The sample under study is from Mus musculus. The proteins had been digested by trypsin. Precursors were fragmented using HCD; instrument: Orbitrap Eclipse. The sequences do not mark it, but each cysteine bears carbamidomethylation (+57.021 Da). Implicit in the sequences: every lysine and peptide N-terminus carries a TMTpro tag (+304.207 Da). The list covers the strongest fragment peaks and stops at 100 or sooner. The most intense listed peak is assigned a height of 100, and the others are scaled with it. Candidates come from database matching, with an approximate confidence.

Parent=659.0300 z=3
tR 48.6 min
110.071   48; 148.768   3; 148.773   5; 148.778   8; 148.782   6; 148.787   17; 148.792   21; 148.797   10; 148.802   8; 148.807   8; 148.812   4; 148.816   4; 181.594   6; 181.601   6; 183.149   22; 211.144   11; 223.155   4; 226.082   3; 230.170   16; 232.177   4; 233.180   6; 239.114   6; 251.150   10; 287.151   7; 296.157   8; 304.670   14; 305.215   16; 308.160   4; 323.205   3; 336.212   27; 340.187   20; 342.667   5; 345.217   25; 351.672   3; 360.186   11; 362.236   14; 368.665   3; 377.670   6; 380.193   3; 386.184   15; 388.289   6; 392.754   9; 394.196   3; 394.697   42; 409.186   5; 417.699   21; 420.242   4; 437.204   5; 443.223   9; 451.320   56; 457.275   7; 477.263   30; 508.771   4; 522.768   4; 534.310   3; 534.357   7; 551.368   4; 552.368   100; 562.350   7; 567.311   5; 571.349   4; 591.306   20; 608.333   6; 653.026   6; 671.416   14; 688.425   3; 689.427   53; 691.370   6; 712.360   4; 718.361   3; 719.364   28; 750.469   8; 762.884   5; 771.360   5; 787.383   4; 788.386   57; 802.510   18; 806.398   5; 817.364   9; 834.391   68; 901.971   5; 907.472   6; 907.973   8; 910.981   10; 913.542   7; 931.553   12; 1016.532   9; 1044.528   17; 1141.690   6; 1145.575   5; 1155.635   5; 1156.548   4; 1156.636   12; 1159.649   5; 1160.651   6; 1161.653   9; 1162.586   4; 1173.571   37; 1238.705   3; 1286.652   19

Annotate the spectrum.
imm H (110.071), internal PI-CO (183.149), internal PI (211.144), internal LH-CO (223.155), internal HT (239.114), internal LH (251.150), intact tag (305.215), y3-H2O^2+ (336.212), internal PIE (340.187), y3^2+ (345.217), b1 (362.236), internal ELH (380.193), y4-H2O^2+ (392.754), y1 (451.320), y5-H2O^2+ (457.275), b2 (477.263), y2-H2O (534.357), y2 (552.368), y7^2+ (571.349), b3 (591.306), precursor-H2O^3+ (653.026), y3-H2O (671.416), y3 (689.427), a4 (691.370), b10^2+ (712.360), b4 (719.364), b11^2+ (762.884), y4 (802.510), a5 (806.398), b5-NH3 (817.364), b5 (834.391), y5-H2O (913.542), y5 (931.553), a7 (1016.532), b7 (1044.528), y7 (1141.690), a8 (1145.575), b8-NH3 (1156.548), b8 (1173.571), y8-H2O (1238.705), b9 (1286.652)

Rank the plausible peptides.
  GDNQS[+27.9949]PIELHTK 90%

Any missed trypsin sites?
None.

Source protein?
Carbonic anhydrase 3 (Ca3, P16015), residues 25 to 36.